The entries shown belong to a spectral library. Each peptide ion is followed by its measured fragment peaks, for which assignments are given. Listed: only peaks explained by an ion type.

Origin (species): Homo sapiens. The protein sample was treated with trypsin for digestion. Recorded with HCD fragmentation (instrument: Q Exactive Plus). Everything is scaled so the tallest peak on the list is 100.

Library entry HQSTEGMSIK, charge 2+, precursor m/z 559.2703
  102.056/11 imm. E
  104.053/4 imm. M
  110.072/100 imm. H
  129.102/35 y1-H2O
  130.086/19 y1-NH3
  147.113/28 y1
  248.113/2 b2-H2O
  249.098/14 b2-NH3
  260.197/5 y2
  266.125/18 b2
  347.228/8 y3
  481.732/2 y9-H2O++
  535.288/6 y5
  550.261/8 p-H2O++
  640.268/5 b6
  771.307/6 b7
  840.327/9 b8-H2O
  852.411/23 y8
  858.335/8 b8
  962.459/5 y9-H2O
  963.440/6 y9-NH3
  980.470/11 y9
Certainty: confident, 99%

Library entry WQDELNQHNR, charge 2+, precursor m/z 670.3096
  101.071/10 imm. Q
  102.055/8 imm. E
  110.071/54 imm. H
  112.087/12 imm. R-NH3
  159.092/100 imm. W
  175.119/34 y1
  289.162/11 y2
  298.118/18 b2-NH3
  315.143/11 b2
  568.757/14 y9-NH3++
  661.298/11 p-H2O++
  661.794/69 p-NH3++
  668.320/36 y5
  781.404/18 y6
  893.421/9 y7-NH3
  910.452/17 y7
  1025.484/100 y8
  1136.494/12 y9-NH3
Certainty: confident, 99%

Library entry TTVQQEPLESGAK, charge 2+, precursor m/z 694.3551
  101.072/16 imm. Q
  129.102/27 y1-H2O
  130.087/35 y1-NH3
  147.113/10 y1
  175.107/25 a2
  185.092/60 b2-H2O
  203.103/47 b2
  211.143/6 internal-PL
  228.136/34 internal-VQ
  257.125/5 internal-QQ
  275.171/8 y3
  284.160/45 b3-H2O
  340.187/7 internal-EPL
  362.204/35 y4
  430.230/8 b4
  473.231/5 y5-H2O
  491.245/20 y5
  534.771/28 y10-H2O++
  555.282/6 internal-PLESGA
  604.330/5 y6
  701.383/100 y7
  830.428/32 y8
  941.452/34 y9-NH3
  958.481/54 y9
  1068.530/6 y10-H2O
  1069.518/39 y10-NH3
  1086.543/25 y10
  1185.607/18 y11
Certainty: confident, 99%

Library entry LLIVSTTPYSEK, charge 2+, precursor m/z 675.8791
  102.055/5 imm. E
  129.103/8 y1-H2O
  130.086/6 y1-NH3
  136.076/13 imm. Y
  147.113/9 y1
  185.165/24 internal-IV-CO
  199.180/77 a2
  213.160/12 internal-IV
  227.175/100 b2
  276.155/2 y2
  300.156/2 internal-TTP
  340.259/23 b3
  348.157/2 internal-PYS
  363.189/10 y3
  477.199/6 internal-PYSE
  605.288/6 y5-H2O
  623.303/48 y5
  724.350/10 y6
  825.400/12 y7
  894.424/4 y8-H2O
  912.428/56 y8
  1011.498/43 y9
  1107.562/5 y10-NH3
  1124.589/21 y10
Certainty: confident, 99%

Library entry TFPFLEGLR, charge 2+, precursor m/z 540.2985
  102.055/9 imm. E
  120.081/90 imm. F
  158.093/8 y1-NH3
  175.118/46 y1
  221.128/100 a2
  345.224/10 y3
  416.241/43 y7++
  474.265/23 y4
  587.353/51 y5
  734.416/40 y6
  831.475/72 y7
Certainty: confident, 99%

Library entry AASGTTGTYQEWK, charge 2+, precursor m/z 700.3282
  101.071/10 imm. Q
  115.087/94 a2
  129.102/29 y1-H2O
  130.086/35 y1-NH3
  131.081/10 internal-AS-CO
  136.076/40 imm. Y
  143.081/84 b2
  145.060/16 internal-SG
  147.113/45 y1
  159.076/25 internal-AS
  159.091/20 imm. W
  212.102/15 b3-H2O
  228.097/26 internal-SGT-H2O
  230.113/22 b3
  246.108/21 internal-SGT
  269.124/20 b4-H2O
  292.128/13 internal-YQ
  333.192/81 y2
  370.172/19 b5-H2O
  421.171/10 internal-YQE
  444.226/26 y3-H2O
  462.234/32 y3
  471.218/12 b6-H2O
  497.733/13 y8-H2O++
  548.255/17 y9-H2O++
  572.282/10 y4-H2O
  573.265/15 y4-NH3
  576.768/15 y10-H2O++
  590.296/25 y4
  620.285/15 y11-H2O++
  753.355/37 y5
  854.402/29 y6
  893.409/11 y7-H2O
  911.425/100 y7
  994.455/11 y8-H2O
  1012.472/84 y8
  1113.521/23 y9
  1152.527/11 y10-H2O
  1170.547/30 y10
  1239.564/11 y11-H2O
  1257.583/31 y11
Certainty: confident, 99%